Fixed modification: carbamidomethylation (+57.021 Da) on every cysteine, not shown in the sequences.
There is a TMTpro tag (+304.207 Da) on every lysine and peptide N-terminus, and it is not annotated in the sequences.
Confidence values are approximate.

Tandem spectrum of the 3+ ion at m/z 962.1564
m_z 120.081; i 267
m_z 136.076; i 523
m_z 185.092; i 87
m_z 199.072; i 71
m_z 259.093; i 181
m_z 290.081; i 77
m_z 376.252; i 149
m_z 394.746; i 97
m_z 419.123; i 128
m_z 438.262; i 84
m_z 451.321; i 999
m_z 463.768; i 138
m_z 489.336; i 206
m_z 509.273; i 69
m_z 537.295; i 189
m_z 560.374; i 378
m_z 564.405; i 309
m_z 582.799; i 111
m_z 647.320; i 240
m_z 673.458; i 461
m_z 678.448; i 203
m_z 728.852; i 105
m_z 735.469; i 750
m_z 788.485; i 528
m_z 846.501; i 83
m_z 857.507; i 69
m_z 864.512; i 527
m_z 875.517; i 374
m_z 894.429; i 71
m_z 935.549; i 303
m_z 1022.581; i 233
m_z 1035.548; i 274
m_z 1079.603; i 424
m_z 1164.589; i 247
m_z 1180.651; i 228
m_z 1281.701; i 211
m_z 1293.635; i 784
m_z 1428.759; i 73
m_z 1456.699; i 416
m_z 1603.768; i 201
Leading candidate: ALALDSCEEYFTTGSAEGNIK, 0.99
Modified residues: only the fixed ones | Molecular formula: C113[13C]14H200N26[15N]4O43S | Intensity explained: 88% | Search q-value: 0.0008 | Protein: DmX-like protein 2 (Dmxl2, Q8BPN8) | Residues: 2943-2963 | Neutral mass: 2883.447 Da | Residues the ladder does not order: none
Peak assignments: {"451.321": "y1", "1293.635": "b9", "735.469": "y4", "788.485": "b5", "864.512": "y5", "136.076": "immonium Y", "673.458": "b4", "1079.603": "y8", "1456.699": "b10", "560.374": "b3", "875.517": "b6", "564.405": "y2", "935.549": "y6", "1035.548": "b7", "120.081": "immonium F", "1164.589": "b8", "1022.581": "y7", "1180.651": "y9", "1281.701": "y10", "489.336": "b2", "678.448": "y3", "1603.768": "b11", "259.093": "int EE", "376.252": "b1", "419.123": "int CEE", "846.501": "y5-H2O", "290.081": "int CE", "1428.759": "y11", "857.507": "b6-H2O"}

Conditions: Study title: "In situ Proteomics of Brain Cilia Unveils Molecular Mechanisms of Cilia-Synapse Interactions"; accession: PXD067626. The sample material stems from Mus musculus. The sample: extract: streptavidin-enriched biotinylated proteins. Proteins were cut into peptides with trypsin. Fragmentation type: HCD.